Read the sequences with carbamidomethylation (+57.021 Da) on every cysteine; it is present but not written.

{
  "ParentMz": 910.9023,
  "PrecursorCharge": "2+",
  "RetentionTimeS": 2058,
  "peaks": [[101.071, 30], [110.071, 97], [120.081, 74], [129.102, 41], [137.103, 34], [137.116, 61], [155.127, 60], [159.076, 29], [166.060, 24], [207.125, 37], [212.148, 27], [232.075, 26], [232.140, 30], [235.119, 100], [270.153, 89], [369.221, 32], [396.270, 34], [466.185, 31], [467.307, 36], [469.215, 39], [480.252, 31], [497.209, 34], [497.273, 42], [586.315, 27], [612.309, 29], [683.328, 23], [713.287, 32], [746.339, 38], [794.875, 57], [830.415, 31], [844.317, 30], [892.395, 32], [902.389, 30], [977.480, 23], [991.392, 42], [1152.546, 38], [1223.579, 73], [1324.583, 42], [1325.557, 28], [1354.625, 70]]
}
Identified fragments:
155.127,y1
270.153,y2
369.221,y3
612.309,y5
830.415,y7
977.480,y8
1324.583,y11
159.076,b2
497.209,b5
713.287,b7
844.317,b8
991.392,b9
137.116,y1-H2O
480.252,y4-NH3
469.215,a5
902.389,parent-NH3^2
101.071,immonium Q
110.071,immonium H
120.081,immonium F
First choice: SASNHSEMFFADQVDK[Label:13C(6)15N(2)] (99%)
Formula: C71[13C]6H113N19[15N]2O28S; Share of listed intensity explained: 50%; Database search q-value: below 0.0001; Source protein: Lysine-specific demethylase PHF2 (PHF2, O75151); Position in protein: 286-301; Observed mass: 1819.790 Da; Order not fixed by the main ion series: S1-A2, S3-H5, S6-E7, F10-A11, D12-Q13

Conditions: The sample was prepared from Homo sapiens. Sample details: strain: HEK293T; material: nuclear extract pull-down; extract: mononucleosome pull-down, in-gel digest; bait: H2AK119ub1 mononucleosome and unmodified H2A mononucleosome mixed. Proteins were subjected to digestion with trypsin. Fragmentation by HCD; spectra measured on Q Exactive.